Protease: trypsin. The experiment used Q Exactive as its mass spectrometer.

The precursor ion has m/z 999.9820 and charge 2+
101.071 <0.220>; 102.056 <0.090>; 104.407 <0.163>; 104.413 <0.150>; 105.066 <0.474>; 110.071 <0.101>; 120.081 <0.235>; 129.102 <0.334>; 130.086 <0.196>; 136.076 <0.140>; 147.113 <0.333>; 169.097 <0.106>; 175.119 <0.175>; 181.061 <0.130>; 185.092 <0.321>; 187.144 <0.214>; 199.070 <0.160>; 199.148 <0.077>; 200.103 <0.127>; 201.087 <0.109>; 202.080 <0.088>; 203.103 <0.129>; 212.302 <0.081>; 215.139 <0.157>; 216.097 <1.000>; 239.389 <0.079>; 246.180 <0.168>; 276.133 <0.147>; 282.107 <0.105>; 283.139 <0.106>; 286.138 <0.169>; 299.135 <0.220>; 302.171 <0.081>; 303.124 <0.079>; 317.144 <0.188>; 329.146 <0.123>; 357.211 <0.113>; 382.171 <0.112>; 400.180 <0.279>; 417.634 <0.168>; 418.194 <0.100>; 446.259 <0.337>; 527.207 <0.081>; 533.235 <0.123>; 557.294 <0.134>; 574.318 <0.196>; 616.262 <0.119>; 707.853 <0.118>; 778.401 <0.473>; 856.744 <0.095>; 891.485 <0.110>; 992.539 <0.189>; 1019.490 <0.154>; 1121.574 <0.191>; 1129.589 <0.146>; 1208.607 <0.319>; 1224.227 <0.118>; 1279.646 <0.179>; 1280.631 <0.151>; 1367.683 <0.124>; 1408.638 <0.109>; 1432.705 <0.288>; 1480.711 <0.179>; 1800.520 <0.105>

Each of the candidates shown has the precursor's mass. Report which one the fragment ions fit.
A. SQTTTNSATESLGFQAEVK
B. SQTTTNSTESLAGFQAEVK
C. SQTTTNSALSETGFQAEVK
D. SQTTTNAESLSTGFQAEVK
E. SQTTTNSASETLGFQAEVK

E

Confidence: 99%
Peaks accounted for:
147.113 → y1
246.180 → y2
446.259 → y4
574.318 → y5
778.401 → y7
891.485 → y8
992.539 → y9
1121.574 → y10
1208.607 → y11
1279.646 → y12
1480.711 → y14
216.097 → b2
317.144 → b3
418.194 → b4
129.102 → y1-H2O
130.086 → y1-NH3
357.211 → y3-H2O
557.294 → y5-NH3
199.070 → b2-NH3
299.135 → b3-H2O
400.180 → b4-H2O
616.262 → b6-NH3
185.092 → internal TT-H2O
187.144 → internal TL-CO
200.103 → internal QA
201.087 → internal AE
202.080 → internal NS
203.103 → internal TT
215.139 → internal TL
276.133 → internal FQ
329.146 → internal QAE
101.071 → imm(Q)
102.056 → imm(E)
120.081 → imm(F)